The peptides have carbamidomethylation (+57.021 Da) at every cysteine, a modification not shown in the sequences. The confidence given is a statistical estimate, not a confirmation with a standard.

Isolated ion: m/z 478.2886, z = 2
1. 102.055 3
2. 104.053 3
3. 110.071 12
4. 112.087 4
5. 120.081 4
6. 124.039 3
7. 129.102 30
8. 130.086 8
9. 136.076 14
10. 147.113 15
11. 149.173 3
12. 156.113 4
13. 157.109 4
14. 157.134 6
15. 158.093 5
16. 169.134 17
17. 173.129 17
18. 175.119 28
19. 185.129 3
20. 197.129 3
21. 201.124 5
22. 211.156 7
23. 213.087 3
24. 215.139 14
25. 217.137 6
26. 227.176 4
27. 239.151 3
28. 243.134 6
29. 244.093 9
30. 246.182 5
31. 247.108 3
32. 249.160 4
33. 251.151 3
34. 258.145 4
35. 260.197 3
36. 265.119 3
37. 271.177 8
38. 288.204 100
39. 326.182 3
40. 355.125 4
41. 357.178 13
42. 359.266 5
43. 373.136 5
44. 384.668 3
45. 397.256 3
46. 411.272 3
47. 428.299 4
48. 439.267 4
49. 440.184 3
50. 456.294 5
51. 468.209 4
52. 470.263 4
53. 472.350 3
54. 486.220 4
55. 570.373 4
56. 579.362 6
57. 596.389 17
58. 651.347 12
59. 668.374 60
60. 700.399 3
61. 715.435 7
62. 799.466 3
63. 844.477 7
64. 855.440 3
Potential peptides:
1. RVSLPDIR (almost certain)
Chemical formula: C41H74N14O12 | Calculated monoisotopic mass: 954.5611 Da | Precursor mass error: +1.7 ppm | Bonds covered: 5 of 7 | Species: Fusobacterium nucleatum
Peak identities:
1. 102.055 3 (unassigned)
2. 104.053 3 (unassigned)
3. 110.071 12 (unassigned)
4. 112.087 4 (R-NH3 immonium)
5. 120.081 4 (unassigned)
6. 124.039 3 (unassigned)
7. 129.102 30 (unassigned)
8. 130.086 8 (unassigned)
9. 136.076 14 (unassigned)
10. 147.113 15 (unassigned)
11. 149.173 3 (unassigned)
12. 156.113 4 (unassigned)
13. 157.109 4 (y1-H2O)
14. 157.134 6 (unassigned)
15. 158.093 5 (y1-NH3)
16. 169.134 17 (unassigned)
17. 173.129 17 (internal SL-CO)
18. 175.119 28 (y1)
19. 185.129 3 (unassigned)
20. 197.129 3 (unassigned)
21. 201.124 5 (internal SL)
22. 211.156 7 (unassigned)
23. 213.087 3 (internal PD)
24. 215.139 14 (unassigned)
25. 217.137 6 (unassigned)
26. 227.176 4 (unassigned)
27. 239.151 3 (b2-NH3)
28. 243.134 6 (unassigned)
29. 244.093 9 (unassigned)
30. 246.182 5 (unassigned)
31. 247.108 3 (unassigned)
32. 249.160 4 (unassigned)
33. 251.151 3 (unassigned)
34. 258.145 4 (unassigned)
35. 260.197 3 (unassigned)
36. 265.119 3 (unassigned)
37. 271.177 8 (y2-NH3)
38. 288.204 100 (y2)
39. 326.182 3 (b3-NH3)
40. 355.125 4 (unassigned)
41. 357.178 13 (unassigned)
42. 359.266 5 (unassigned)
43. 373.136 5 (unassigned)
44. 384.668 3 (unassigned)
45. 397.256 3 (unassigned)
46. 411.272 3 (unassigned)
47. 428.299 4 (a4)
48. 439.267 4 (b4-NH3)
49. 440.184 3 (unassigned)
50. 456.294 5 (b4)
51. 468.209 4 (unassigned)
52. 470.263 4 (unassigned)
53. 472.350 3 (unassigned)
54. 486.220 4 (unassigned)
55. 570.373 4 (unassigned)
56. 579.362 6 (unassigned)
57. 596.389 17 (unassigned)
58. 651.347 12 (b6-NH3)
59. 668.374 60 (b6)
60. 700.399 3 (y6)
61. 715.435 7 (unassigned)
62. 799.466 3 (y7)
63. 844.477 7 (unassigned)
64. 855.440 3 (unassigned)

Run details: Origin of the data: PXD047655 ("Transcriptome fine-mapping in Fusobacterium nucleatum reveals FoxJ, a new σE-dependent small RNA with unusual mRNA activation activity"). The material is from Fusobacterium nucleatum subsp. nucleatum ATCC 23726. Experimental condition: strain: ATCC 23726; material: cells; genome: NZ_CP028109.1. Peptides were produced with trypsin as the protease. The peptide ions were fragmented by HCD; the mass spectrometer was Orbitrap Fusion.